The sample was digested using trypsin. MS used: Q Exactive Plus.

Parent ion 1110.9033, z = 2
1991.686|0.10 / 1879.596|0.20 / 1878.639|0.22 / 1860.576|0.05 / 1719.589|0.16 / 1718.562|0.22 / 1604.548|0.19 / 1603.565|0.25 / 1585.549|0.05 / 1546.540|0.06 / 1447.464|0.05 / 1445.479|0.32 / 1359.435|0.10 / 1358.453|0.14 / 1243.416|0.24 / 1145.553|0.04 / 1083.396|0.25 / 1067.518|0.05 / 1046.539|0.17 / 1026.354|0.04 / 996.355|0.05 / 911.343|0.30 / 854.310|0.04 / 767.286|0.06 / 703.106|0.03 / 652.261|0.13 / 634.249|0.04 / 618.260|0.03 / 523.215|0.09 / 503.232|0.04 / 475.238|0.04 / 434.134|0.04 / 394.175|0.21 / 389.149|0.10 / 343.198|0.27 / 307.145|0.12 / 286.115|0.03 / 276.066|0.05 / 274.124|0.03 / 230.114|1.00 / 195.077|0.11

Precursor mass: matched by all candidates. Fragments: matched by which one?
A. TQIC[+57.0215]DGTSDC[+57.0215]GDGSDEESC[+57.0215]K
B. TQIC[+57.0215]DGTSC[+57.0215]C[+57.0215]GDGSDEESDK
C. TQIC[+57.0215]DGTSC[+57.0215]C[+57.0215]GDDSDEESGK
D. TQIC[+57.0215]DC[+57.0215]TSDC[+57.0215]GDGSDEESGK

A (TQIC[+57.0215]DGTSDC[+57.0215]GDGSDEESC[+57.0215]K).

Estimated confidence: 99%
Peaks accounted for:
| m/z | ion |
|---|---|
| 307.145 | y2 |
| 394.175 | y3 |
| 523.215 | y4 |
| 652.261 | y5 |
| 767.286 | y6 |
| 854.310 | y7 |
| 911.343 | y8 |
| 1026.354 | y9 |
| 1083.396 | y10 |
| 1243.416 | y11 |
| 1358.453 | y12 |
| 1445.479 | y13 |
| 1546.540 | y14 |
| 1603.565 | y15 |
| 1718.562 | y16 |
| 1878.639 | y17 |
| 1991.686 | y18 |
| 996.355 | y18 2+ |
| 230.114 | b2 |
| 343.198 | b3 |
| 503.232 | b4 |
| 618.260 | b5 |
| 634.249 | y5-H2O |
| 1585.549 | y15-H2O |
| 1860.576 | y17-H2O |
| 274.124 | int(IC[+57.0215]) |
| 276.066 | int(C[+57.0215]D) |
| 389.149 | int(IC[+57.0215]D) |
| 434.134 | int(C[+57.0215]DGT) |